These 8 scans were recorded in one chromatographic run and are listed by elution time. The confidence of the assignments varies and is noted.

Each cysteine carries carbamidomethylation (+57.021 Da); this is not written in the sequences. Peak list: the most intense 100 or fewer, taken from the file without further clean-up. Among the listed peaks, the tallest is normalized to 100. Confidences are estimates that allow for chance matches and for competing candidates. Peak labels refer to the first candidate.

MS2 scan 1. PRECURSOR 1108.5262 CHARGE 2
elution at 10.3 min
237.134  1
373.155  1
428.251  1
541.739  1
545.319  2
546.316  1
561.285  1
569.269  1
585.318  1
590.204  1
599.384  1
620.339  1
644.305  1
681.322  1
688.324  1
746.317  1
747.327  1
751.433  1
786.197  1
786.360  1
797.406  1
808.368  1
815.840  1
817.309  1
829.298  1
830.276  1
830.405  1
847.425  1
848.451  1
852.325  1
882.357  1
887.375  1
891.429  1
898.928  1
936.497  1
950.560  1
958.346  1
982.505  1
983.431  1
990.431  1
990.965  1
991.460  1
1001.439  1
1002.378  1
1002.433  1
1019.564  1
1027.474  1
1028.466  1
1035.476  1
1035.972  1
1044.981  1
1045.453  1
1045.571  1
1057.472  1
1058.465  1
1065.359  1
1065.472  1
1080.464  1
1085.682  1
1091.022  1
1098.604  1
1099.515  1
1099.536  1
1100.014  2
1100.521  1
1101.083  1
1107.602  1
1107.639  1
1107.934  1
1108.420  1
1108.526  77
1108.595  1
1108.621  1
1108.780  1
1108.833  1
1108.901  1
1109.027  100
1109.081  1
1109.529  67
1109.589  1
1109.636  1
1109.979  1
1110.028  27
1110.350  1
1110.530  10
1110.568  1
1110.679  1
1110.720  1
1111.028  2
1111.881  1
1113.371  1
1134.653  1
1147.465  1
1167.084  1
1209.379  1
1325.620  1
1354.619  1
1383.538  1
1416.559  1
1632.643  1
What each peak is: none made
Suggested sequence: no confident match

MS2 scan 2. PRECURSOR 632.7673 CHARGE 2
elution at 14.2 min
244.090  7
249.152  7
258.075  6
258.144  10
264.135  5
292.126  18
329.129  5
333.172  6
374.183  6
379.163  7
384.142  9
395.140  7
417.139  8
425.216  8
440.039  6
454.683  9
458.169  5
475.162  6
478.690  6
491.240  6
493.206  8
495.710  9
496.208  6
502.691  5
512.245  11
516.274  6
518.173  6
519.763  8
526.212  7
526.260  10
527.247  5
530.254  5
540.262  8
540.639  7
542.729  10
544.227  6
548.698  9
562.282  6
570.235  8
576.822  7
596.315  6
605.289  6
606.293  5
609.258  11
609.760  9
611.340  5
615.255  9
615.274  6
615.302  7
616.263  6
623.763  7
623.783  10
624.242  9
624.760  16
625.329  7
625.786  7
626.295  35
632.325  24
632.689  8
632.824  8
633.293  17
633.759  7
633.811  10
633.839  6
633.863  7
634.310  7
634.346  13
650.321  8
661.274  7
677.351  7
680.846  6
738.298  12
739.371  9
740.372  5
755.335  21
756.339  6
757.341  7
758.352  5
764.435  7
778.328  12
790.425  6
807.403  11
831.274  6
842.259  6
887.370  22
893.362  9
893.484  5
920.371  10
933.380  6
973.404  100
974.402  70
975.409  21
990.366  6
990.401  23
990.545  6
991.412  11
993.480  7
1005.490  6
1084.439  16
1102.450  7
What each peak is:
264.135 a2
292.126 b2
379.163 b3
425.216 y3
478.690 y8-NH3++
512.245 y4
542.729 y9-NH3++
609.258 y5-NH3
623.763 p-H2O++
624.242 p-NH3++
626.295 y5
738.298 y6-NH3
755.335 y6
756.339 y6 isotope
973.404 y8
974.402 y8 isotope
975.409 y8 2nd isotope
1084.439 y9-NH3
Suggested sequence: YQSMENSSYR 90%

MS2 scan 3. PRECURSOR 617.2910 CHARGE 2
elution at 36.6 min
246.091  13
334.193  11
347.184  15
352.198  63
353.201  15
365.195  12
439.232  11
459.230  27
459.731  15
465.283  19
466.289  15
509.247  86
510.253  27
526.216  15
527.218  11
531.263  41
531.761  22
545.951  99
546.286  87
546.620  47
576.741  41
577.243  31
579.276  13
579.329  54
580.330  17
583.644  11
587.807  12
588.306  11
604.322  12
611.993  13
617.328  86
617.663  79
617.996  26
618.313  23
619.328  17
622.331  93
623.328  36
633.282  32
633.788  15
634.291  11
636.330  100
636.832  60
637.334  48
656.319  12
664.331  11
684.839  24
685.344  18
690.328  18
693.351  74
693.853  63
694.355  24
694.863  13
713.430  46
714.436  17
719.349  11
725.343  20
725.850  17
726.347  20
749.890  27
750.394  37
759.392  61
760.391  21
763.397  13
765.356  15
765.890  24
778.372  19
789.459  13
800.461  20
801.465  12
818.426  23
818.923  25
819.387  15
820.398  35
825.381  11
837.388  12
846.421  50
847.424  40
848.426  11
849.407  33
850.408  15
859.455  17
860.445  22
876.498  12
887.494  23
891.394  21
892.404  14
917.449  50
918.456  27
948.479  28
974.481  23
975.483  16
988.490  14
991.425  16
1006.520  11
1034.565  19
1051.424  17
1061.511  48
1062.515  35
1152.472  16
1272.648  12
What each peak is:
246.091 b2
459.230 y8++
459.731 y8++ isotope
604.322 y5
719.349 y6
820.398 y7
917.449 y8
918.456 y8 isotope
988.490 y9
Suggested sequence: MNAPTDCVLGR 75%

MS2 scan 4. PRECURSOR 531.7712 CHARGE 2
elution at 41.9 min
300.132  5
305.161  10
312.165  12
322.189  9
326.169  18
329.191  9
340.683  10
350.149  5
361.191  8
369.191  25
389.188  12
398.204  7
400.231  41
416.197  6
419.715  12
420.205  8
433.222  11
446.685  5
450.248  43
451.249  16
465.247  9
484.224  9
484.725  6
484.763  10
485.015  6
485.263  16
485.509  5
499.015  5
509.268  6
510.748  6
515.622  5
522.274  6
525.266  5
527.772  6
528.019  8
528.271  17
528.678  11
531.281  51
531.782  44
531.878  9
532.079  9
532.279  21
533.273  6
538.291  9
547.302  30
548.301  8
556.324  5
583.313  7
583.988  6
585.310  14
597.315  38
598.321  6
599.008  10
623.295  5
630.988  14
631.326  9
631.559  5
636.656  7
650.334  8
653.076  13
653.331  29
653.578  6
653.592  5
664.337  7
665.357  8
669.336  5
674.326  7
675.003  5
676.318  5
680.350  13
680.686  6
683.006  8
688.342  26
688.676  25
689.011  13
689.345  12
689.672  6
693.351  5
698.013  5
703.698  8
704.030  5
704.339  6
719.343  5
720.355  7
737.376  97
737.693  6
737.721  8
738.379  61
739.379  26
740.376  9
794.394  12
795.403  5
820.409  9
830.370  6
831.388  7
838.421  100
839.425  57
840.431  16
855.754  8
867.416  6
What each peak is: none made
Suggested sequence: none found

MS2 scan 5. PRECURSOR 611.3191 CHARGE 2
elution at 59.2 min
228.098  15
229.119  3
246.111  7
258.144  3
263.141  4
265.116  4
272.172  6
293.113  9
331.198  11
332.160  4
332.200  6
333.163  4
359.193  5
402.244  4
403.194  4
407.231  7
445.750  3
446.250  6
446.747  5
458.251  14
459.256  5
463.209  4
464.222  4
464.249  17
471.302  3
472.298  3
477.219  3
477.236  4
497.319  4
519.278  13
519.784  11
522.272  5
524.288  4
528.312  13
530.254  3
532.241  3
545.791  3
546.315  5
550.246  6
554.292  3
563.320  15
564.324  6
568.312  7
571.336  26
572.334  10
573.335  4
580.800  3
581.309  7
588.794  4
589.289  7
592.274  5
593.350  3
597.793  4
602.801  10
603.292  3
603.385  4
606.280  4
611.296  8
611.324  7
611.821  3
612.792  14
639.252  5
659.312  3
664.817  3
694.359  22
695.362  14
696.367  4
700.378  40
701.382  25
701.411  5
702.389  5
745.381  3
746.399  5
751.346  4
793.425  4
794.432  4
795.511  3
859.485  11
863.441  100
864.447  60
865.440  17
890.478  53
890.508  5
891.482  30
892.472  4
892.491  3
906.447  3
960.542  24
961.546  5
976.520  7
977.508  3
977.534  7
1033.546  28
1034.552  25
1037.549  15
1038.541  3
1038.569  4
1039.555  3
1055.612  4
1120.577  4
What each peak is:
228.098 b3-H2O
246.111 b3
258.144 int SGI
272.172 y2
331.198 a4
359.193 b4
458.251 y3
459.256 y3 isotope
519.278 int IYEI
571.336 y4
572.334 y4 isotope
573.335 y4 2nd isotope
592.274 int YEIW
602.801 p-NH3++
700.378 y5
701.382 y5 isotope
702.389 y5 2nd isotope
863.441 y6
864.447 y6 isotope
976.520 y7
1033.546 y8
1034.552 y8 isotope
1120.577 y9
Suggested sequence: TSGIYEIWPR 99%
Likely also present: SPFPVMVGPYK (2+, m/z 611.32): b3 332.160, y3 407.231, y4 464.249, y5 563.320, y6 694.359, y7 793.425, y8 890.478, y9 1037.549

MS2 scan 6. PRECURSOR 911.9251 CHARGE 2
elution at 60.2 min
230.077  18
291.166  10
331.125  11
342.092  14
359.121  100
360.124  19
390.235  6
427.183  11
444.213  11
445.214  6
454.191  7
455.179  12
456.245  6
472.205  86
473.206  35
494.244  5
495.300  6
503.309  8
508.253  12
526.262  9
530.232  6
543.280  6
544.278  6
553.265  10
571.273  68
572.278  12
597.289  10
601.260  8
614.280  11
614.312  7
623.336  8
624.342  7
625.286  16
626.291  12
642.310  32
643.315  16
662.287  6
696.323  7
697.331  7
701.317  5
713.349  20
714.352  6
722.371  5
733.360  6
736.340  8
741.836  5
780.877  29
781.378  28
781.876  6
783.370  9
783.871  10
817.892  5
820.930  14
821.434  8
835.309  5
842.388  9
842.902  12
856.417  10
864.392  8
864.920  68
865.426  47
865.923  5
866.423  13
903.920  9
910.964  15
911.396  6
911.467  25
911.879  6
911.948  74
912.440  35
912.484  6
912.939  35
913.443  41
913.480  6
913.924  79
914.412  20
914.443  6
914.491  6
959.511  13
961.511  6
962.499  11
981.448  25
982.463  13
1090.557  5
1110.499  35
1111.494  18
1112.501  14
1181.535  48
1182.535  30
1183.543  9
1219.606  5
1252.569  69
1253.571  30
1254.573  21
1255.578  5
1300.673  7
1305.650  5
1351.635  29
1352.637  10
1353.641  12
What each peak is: none made
Suggested sequence: unidentified

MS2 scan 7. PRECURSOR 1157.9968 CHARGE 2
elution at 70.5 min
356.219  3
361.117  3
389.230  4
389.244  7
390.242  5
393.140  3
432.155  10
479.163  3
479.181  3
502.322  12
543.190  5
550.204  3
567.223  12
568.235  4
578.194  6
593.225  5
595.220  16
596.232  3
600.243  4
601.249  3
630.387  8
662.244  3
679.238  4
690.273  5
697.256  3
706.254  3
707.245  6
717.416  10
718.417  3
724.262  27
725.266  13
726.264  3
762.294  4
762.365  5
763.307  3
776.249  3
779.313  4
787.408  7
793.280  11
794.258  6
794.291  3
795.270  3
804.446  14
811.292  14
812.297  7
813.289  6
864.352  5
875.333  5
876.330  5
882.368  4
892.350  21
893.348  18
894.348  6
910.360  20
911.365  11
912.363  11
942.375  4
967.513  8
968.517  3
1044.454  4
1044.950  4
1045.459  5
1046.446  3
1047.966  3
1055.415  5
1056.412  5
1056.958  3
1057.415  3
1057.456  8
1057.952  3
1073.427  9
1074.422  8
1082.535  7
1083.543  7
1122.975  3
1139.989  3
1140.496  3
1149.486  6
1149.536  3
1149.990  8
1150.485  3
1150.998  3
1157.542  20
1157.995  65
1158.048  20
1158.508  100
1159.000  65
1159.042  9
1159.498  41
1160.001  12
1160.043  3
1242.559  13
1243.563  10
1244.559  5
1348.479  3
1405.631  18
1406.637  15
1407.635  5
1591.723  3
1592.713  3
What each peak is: none made
Suggested sequence: unidentified

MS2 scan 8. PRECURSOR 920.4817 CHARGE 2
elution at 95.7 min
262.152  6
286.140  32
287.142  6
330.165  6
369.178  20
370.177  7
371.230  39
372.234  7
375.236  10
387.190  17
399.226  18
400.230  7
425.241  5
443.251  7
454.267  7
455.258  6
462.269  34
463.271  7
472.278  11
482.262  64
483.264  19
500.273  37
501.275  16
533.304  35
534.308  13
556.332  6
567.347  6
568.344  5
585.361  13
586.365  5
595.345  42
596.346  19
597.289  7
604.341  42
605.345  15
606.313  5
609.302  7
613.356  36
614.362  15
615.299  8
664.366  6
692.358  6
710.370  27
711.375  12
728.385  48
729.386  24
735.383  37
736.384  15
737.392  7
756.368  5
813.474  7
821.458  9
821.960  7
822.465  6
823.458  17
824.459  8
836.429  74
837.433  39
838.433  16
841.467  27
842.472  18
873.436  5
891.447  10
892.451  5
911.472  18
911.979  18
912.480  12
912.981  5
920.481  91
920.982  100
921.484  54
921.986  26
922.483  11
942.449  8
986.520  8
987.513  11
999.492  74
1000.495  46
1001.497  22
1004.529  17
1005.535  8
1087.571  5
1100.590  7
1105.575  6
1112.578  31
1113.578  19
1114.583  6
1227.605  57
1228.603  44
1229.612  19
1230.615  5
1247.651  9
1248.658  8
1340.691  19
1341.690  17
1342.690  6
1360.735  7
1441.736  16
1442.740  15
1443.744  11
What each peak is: none made
Suggested sequence: not identified

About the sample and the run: Taxon: Adineta vaga. Sample details: material: whole animal soluble protein extract. Enzyme used for proteolysis: trypsin. MS instrument: timsTOF Pro.